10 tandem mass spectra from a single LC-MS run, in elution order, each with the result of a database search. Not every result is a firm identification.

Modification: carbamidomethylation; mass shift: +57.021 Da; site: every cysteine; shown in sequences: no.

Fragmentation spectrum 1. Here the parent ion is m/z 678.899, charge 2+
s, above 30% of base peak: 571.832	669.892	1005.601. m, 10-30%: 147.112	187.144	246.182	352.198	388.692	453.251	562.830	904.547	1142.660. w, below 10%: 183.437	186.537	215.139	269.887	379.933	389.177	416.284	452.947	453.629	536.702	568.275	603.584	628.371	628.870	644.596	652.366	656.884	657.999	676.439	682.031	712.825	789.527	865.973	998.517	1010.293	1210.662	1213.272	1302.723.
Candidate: TLHTDILFGLVK
Reliability: confident
Close rivals: none found
Ions assigned:
147.112: y1
187.144: a2
215.139: b2
246.182: y2
352.198: b3
416.284: y4
453.251: b4
562.830: y10-H2O^2+
568.275: b5
571.832: y10^2+
628.371: y11^2+
628.870: y11^2+ M+1
669.892: precursor-H2O^2+
676.439: y6
789.527: y7
904.547: y8
998.517: b9
1005.601: y9
1142.660: y10
1210.662: b11

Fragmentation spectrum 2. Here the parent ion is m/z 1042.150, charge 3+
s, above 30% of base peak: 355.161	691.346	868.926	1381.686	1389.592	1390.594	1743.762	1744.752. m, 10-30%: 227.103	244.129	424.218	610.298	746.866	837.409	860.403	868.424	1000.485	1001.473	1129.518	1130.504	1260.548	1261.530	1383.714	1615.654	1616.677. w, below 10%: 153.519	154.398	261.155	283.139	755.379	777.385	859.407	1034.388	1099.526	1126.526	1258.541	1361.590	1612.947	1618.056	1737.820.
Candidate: [Gln->pyro-Glu]-QIETRPEYEMEPEQPGQVYNLWYNK
Reliability: probable
Close rivals: none found
Ions assigned:
227.103: internal PE
244.129: y2-NH3
261.155: y2
283.139: internal QPG
355.161: internal PEQ
424.218: y3
610.298: y4
691.346: y11^2+
746.866: y12-NH3^2+
755.379: y12^2+
837.409: b7
868.424: y14^2+
868.926: y14^2+ M+1
1129.518: b9
1260.548: b10
1381.686: y11
1389.592: b11
1390.594: b11 M+1
1743.762: b14
1744.752: b14 M+1

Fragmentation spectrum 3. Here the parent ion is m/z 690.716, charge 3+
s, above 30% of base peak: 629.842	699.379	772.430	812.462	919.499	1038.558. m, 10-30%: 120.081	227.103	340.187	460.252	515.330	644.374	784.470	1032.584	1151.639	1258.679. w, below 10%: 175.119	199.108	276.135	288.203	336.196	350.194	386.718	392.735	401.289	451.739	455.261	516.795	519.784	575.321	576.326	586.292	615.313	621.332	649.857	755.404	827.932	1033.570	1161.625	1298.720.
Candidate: SNIRDIIPELFQENIIR
Reliability: confident
Close rivals: none found
Ions assigned:
120.081: imm F
175.119: y1
199.108: internal PE-CO
227.103: internal PE
276.135: internal FQ
288.203: y2
340.187: internal IPE
350.194: b6^2+
386.718: y6^2+
401.289: y3
451.739: y7-NH3^2+
455.261: b8^2+
460.252: y7^2+
515.330: y4
516.795: y8^2+
519.784: b9^2+
576.326: b10^2+
586.292: b5
615.313: internal PELFQ
621.332: y10-NH3^2+
629.842: y10^2+
644.374: y5
649.857: b11^2+
699.379: b6
755.404: y6-NH3
772.430: y6
784.470: a7
812.462: b7
919.499: y7
1032.584: y8
1038.558: b9
1151.639: b10
1161.625: y9
1258.679: y10
1298.720: b11

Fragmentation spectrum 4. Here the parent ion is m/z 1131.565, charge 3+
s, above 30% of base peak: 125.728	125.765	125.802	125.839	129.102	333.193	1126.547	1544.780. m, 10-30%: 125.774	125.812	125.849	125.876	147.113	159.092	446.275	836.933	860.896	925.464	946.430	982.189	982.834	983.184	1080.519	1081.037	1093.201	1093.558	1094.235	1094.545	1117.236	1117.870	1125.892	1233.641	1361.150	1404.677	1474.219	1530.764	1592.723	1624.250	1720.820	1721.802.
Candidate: DAFDVNQRPTFLGMGAKPVDSELTELDIWK
Reliability: probable
Close rivals: none found
Ions assigned:
129.102: y1-H2O
147.113: y1
159.092: imm W
333.193: y2
446.275: y3
836.933: y14^2+
860.896: b16^2+
946.430: b8
1080.519: b20^2+
1125.892: precursor-NH3^3+
1126.547: b10-H2O
1233.641: y10
1404.677: b12
1474.219: b27^2+
1530.764: b28^2+
1544.780: y13
1592.723: b14
1720.820: b16

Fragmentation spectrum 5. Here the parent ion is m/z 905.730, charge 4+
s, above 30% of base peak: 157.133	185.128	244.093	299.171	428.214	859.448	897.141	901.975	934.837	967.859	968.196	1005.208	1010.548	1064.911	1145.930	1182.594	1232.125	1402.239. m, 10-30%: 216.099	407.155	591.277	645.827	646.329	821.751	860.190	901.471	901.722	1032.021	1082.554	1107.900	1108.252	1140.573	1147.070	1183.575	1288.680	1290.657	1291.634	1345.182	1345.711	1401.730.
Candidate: AINEYQVLLIVAETGSGKTTQLPQFLHEAGYTK
Reliability: probable
Close rivals: none found
Ions assigned:
157.133: a2
185.128: b2
216.099: internal NE-CO
244.093: internal NE
299.171: b3
407.155: internal NEY
428.214: b4
591.277: b5
645.827: y11^2+
646.329: y11^2+ M+1
821.751: y23^3+
859.448: y24^3+
897.141: y25^3+
901.471: precursor-NH3^4+
901.722: precursor-NH3^4+ M+1
901.975: precursor-NH3^4+ M+2
934.837: y26^3+
967.859: y27^3+
968.196: y27^3+ M+1
1010.548: y28^3+
1032.021: y19^2+
1064.911: y29^3+
1082.554: y20^2+
1145.930: y31^3+
1147.070: y21^2+
1182.594: y22^2+
1232.125: y23^2+
1288.680: y24^2+
1290.657: y11

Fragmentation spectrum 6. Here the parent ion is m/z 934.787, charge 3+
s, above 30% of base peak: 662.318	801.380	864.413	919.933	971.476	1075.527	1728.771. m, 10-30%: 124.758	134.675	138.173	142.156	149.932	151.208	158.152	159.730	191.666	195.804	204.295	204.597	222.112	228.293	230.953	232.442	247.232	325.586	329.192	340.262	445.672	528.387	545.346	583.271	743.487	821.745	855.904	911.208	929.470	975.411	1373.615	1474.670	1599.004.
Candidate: YQELQSVVQPGSLDSEAGIFASSFDK
Reliability: possible
Close rivals: none found
Ions assigned:
583.271: y5
662.318: b5
801.380: y7
855.904: y17-NH3^2+
864.413: y17^2+
919.933: y18-NH3^2+
929.470: b8-H2O
971.476: y9
1075.527: b9
1373.615: y13

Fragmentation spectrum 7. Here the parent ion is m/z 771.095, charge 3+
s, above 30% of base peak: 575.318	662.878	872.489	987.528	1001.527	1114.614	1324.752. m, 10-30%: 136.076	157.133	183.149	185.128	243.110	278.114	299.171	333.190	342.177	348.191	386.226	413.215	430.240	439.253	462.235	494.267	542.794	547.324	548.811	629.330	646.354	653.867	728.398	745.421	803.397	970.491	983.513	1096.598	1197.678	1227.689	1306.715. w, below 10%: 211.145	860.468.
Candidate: ALYNLAVNQPILETPELVWK
Reliability: confident
Close rivals: none found
Ions assigned:
136.076: imm Y
157.133: a2
183.149: internal PI-CO
185.128: b2
211.145: internal PI
243.110: internal NQ
278.114: internal YN
299.171: internal NLA
333.190: y2
342.177: internal VNQ
348.191: b3
386.226: y6^2+
413.215: internal AVNQ
439.253: internal PELV
462.235: b4
547.324: a5
548.811: y9-H2O^2+
575.318: b5
629.330: b6-NH3
646.354: b6
653.867: y11-H2O^2+
662.878: y11^2+
728.398: b7-NH3
745.421: b7
860.468: y15-NH3^2+
872.489: y7
970.491: b9-NH3
983.513: y8-H2O
987.528: b9
1001.527: y8
1096.598: y9-H2O
1114.614: y9
1197.678: b11
1227.689: y10
1324.752: y11

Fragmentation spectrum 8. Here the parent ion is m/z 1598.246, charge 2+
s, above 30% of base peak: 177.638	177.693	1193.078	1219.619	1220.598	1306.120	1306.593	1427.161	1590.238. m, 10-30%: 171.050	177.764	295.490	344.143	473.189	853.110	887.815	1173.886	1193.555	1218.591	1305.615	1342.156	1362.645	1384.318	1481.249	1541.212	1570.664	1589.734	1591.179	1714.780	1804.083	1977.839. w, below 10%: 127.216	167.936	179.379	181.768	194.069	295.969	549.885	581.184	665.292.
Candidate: DIDELPEPSNMKDYSEIPVEEFGAAMLR
Reliability: possible
Close rivals: none found
Ions assigned:
344.143: b3
473.189: b4
1219.619: y11
1305.615: y23^2+
1589.734: precursor-NH3^2+
1590.238: precursor-NH3^2+ M+1

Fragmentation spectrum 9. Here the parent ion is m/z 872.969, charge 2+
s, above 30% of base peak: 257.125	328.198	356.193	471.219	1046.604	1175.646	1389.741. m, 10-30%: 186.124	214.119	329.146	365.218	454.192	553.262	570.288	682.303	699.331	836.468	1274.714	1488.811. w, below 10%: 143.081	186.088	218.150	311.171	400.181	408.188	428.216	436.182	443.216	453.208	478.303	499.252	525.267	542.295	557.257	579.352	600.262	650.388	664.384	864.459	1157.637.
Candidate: AANVDVEPIWATIFAK
Reliability: confident
Close rivals: none found
Ions assigned:
143.081: b2
186.088: internal AN
186.124: internal NV-CO
214.119: internal NV
218.150: y2
257.125: b3
328.198: a4
329.146: internal NVD
356.193: b4
365.218: y3
400.181: internal ANVD
428.216: internal NVDV
443.216: internal VDVE
453.208: b5-H2O
454.192: b5-NH3
471.219: b5
478.303: y4
542.295: a6
553.262: b6-NH3
570.288: b6
579.352: y5
650.388: y6
682.303: b7-NH3
699.331: b7
836.468: y7
864.459: precursor-NH3^2+
1046.604: y9
1157.637: y10-H2O
1175.646: y10
1274.714: y11
1389.741: y12
1488.811: y13

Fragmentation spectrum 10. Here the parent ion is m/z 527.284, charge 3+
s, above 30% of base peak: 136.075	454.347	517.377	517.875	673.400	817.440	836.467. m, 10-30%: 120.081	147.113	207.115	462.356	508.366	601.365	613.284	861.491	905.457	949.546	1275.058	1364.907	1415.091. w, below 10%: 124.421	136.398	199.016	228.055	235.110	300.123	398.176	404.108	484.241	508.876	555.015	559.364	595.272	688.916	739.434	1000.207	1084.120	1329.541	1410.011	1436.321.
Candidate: EAISTELYNWLLK
Reliability: probable
Close rivals: none found
Ions assigned:
136.075: imm Y
147.113: y1
484.241: b5-H2O
559.364: y4
613.284: b6-H2O
673.400: y5
836.467: y6
949.546: y7

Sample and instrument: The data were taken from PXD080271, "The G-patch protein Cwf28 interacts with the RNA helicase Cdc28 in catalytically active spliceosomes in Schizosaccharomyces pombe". This one is from Schizosaccharomyces pombe. The sample: strain: h- cwf28-TAP::KanMX4; genotype: Cwf28 C-terminally TAP-tagged; material: tandem affinity purification eluate from cells; treatment: bait: Cwf28-TAP; medium: YE + 5S, 32 °C; extract: tandem affinity purification, tryptic digest. Protein cleavage by trypsin. Mass spectrometer: LTQ Orbitrap Elite. Fragmentation method: HCD.